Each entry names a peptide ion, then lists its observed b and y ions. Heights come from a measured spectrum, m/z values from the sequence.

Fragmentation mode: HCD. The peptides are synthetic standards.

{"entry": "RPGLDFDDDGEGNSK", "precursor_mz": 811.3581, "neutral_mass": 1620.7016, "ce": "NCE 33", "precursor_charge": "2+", "peakList": [[147.113, 46, "y1"], [234.145, 92, "y2"], [254.161, 71, "b2"], [348.188, 26, "y3"], [405.209, 66, "y4"], [424.267, 14, "b4"], [458.712, 4, "b8++"], [516.225, 9, "b9++"], [534.252, 11, "y5"], [539.294, 80, "b5"], [544.736, 8, "b10++"], [591.273, 78, "y6"], [609.257, 15, "b11++"], [637.768, 10, "b12++"], [686.362, 15, "b6"], [706.300, 42, "y7"], [801.389, 64, "b7"], [821.327, 26, "y8"], [916.416, 67, "b8"], [1031.443, 100, "b9"], [1083.422, 28, "y10"], [1088.464, 30, "b10"], [1198.449, 6, "y11"], [1217.507, 72, "b11"], [1274.528, 44, "b12"], [1368.555, 15, "y13"], [1388.571, 37, "b13"], [1465.608, 6, "y14"], [1475.603, 16, "b14"]]}

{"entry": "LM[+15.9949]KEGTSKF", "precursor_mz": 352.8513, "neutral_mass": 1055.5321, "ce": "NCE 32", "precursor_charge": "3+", "peakList": [[166.086, 100, "y1"], [195.114, 12, "b3++"], [261.127, 17, "b2"], [294.181, 49, "y2"], [381.213, 34, "y3"], [398.714, 22, "y7++"], [472.231, 17, "y8++"], [482.261, 16, "y4"], [539.282, 26, "y5"], [668.325, 41, "y6"], [796.420, 17, "y7"]]}

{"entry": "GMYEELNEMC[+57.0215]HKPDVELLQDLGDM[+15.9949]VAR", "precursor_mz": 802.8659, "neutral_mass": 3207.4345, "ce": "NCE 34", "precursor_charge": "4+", "peakList": [[175.119, 22, "y1"], [189.069, 9, "b2"], [246.156, 14, "y2"], [246.634, 2, "y4++"], [332.658, 4, "y6++"], [345.224, 10, "y3"], [352.133, 12, "b3"], [389.200, 6, "y7++"], [481.175, 7, "b4"], [492.260, 18, "y4"], [510.743, 2, "y9++"], [607.287, 17, "y5"], [610.218, 6, "b5"], [664.308, 100, "y6"], [723.302, 3, "b6"], [777.392, 26, "y7"], [892.419, 34, "y8"], [981.905, 8, "b16++"], [1020.478, 13, "y9"], [1038.447, 12, "b17++"], [1094.989, 6, "b18++"], [1133.562, 3, "y10"], [1216.532, 12, "b20++"]]}

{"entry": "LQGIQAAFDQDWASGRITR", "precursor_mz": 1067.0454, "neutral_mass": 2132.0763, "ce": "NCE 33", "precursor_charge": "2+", "peakList": [[175.119, 45, "y1"], [242.150, 57, "b2"], [276.167, 18, "y2"], [299.171, 88, "b3"], [389.251, 11, "y3"], [412.255, 17, "b4"], [540.314, 15, "b5"], [595.307, 70, "y10++"], [611.351, 10, "b6"], [682.388, 15, "b7"], [761.873, 12, "y13++"], [829.457, 7, "b8"], [861.421, 9, "y15++"], [944.484, 23, "b9"], [946.522, 100, "y8"], [1010.503, 13, "y18++"], [1187.569, 11, "b11"], [1189.607, 54, "y10"]]}

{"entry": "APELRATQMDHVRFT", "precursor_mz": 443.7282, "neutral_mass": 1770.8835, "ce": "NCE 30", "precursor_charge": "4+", "peakList": [[120.066, 3, "y1"], [169.097, 4, "b2"], [267.134, 2, "y2"], [284.166, 1, "b5++"], [298.140, 1, "b3"], [330.185, 21, "y5++"], [387.698, 4, "y6++"], [423.235, 13, "y3"], [453.219, 3, "y7++"], [454.563, 1, "y11+++"], [492.258, 33, "y12+++"], [502.593, 2, "b13+++"], [517.248, 1, "y8++"], [522.303, 25, "y4"], [535.272, 76, "y13+++"], [567.623, 100, "y14+++"], [603.290, 2, "y10++"], [659.362, 17, "y5"], [681.341, 2, "y11++"], [737.883, 8, "y12++"], [774.389, 11, "y6"], [802.404, 10, "y13++"], [905.430, 4, "y7"]]}

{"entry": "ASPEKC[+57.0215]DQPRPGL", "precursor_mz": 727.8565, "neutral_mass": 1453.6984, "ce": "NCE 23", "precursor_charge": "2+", "peakList": [[159.076, 1, "b2"], [286.176, 3, "y3"], [385.172, 2, "b4"], [513.267, 1, "b5"], [535.774, 6, "y9++"], [539.330, 10, "y5"], [585.272, 3, "b10++"], [648.822, 100, "y11++"], [662.309, 1, "b12++"], [667.389, 12, "y6"], [673.297, 2, "b6"], [692.338, 8, "y12++"], [782.416, 5, "y7"], [788.324, 9, "b7"], [916.383, 4, "b8"], [942.446, 14, "y8"], [1070.541, 5, "y9"], [1169.537, 3, "b10"], [1199.584, 1, "y10"], [1296.636, 2, "y11"]]}

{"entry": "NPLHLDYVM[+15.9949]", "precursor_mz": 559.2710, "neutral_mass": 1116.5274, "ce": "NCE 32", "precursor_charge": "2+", "peakList": [[166.053, 100, "y1"], [212.103, 3, "b2"], [265.122, 15, "y2"], [325.187, 5, "b3"], [345.682, 2, "b6++"], [427.214, 1, "b7++"], [428.185, 1, "y3"], [462.246, 12, "b4"], [502.250, 1, "y8++"], [575.330, 6, "b5"], [656.296, 1, "y5"], [690.357, 21, "b6"], [793.355, 1, "y6"], [853.420, 34, "b7"], [952.489, 11, "b8"]]}

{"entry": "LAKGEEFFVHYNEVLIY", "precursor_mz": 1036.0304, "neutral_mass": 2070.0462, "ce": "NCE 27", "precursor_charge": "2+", "peakList": [[182.081, 2, "y1"], [185.128, 2, "b2"], [295.165, 9, "y2"], [313.223, 2, "b3"], [370.245, 2, "b4"], [408.249, 3, "y3"], [499.287, 4, "b5"], [507.318, 1, "y4"], [628.330, 5, "b6"], [661.332, 2, "b11++"], [718.354, 3, "b12++"], [775.398, 6, "b7"], [782.875, 30, "b13++"], [832.409, 60, "b14++"], [888.951, 100, "b15++"], [922.467, 5, "b8"], [943.970, 3, "y15++"], [945.493, 50, "b16++"], [979.488, 1, "y16++"], [1021.535, 9, "b9"], [1050.526, 7, "y8"], [1149.594, 3, "y9"], [1158.594, 5, "b10"], [1296.662, 1, "y10"], [1321.658, 3, "b11"], [1564.743, 2, "b13"], [1663.812, 3, "b14"], [1758.837, 1, "y14"], [1776.896, 1, "b15"]]}

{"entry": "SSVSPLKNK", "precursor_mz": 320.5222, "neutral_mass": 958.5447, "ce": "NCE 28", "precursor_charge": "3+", "peakList": [[147.113, 54, "y1"], [175.071, 24, "b2"], [261.156, 33, "y2"], [274.140, 8, "b3"], [300.197, 100, "y5++"], [343.713, 66, "y6++"], [389.251, 46, "y3"], [436.764, 5, "y8++"], [502.335, 34, "y4"], [599.388, 86, "y5"], [686.420, 66, "y6"]]}

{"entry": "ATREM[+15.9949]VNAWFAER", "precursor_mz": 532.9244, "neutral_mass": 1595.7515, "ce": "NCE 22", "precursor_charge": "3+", "peakList": [[175.119, 2, "y1"], [261.637, 10, "y4++"], [303.139, 5, "b5++"], [304.162, 4, "y2"], [352.673, 2, "b6++"], [354.677, 21, "y5++"], [375.199, 36, "y3"], [390.195, 5, "y6++"], [409.695, 23, "b7++"], [445.213, 37, "b8++"], [447.217, 2, "y7++"], [496.751, 2, "y8++"], [522.267, 100, "y4"], [538.253, 18, "b9++"], [605.271, 7, "b5"], [611.787, 5, "b10++"], [704.340, 12, "b6"], [708.346, 52, "y5"], [763.364, 2, "y12++"], [779.383, 23, "y6"], [818.383, 12, "b7"], [889.420, 40, "b8"], [893.426, 11, "y7"], [1075.499, 5, "b9"]]}

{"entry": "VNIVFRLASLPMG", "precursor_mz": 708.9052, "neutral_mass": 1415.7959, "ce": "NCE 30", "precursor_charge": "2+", "peakList": [[207.080, 13, "y2"], [214.119, 23, "b2"], [304.133, 100, "y3"], [327.203, 11, "b3"], [417.217, 5, "y4"], [605.869, 2, "b11++"], [729.441, 3, "b6"], [913.562, 6, "b8"], [991.539, 12, "y9"], [1000.594, 13, "b9"], [1090.608, 12, "y10"], [1113.678, 66, "b10"], [1203.692, 9, "y11"]]}